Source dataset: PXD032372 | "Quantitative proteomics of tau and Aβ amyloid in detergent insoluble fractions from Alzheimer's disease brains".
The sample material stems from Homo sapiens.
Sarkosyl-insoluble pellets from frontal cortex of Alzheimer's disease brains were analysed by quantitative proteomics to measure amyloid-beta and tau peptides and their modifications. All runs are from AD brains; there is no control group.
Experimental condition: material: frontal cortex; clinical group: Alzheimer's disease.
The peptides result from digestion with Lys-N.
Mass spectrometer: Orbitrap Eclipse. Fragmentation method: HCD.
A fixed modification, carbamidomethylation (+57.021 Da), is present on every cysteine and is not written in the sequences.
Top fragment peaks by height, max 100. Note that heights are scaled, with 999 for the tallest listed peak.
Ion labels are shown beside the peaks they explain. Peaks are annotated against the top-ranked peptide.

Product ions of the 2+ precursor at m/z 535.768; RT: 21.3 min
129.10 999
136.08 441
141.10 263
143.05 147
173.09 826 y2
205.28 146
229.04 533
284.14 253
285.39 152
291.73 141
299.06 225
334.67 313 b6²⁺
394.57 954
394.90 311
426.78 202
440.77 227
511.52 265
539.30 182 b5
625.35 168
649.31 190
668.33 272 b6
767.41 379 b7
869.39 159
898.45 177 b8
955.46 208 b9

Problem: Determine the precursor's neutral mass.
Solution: The value is 1069.521 Da, the product of (m/z − 1.00728) and 2.

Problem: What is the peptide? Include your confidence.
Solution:
1. KATTHEVMGP 99%

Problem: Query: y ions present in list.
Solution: y2.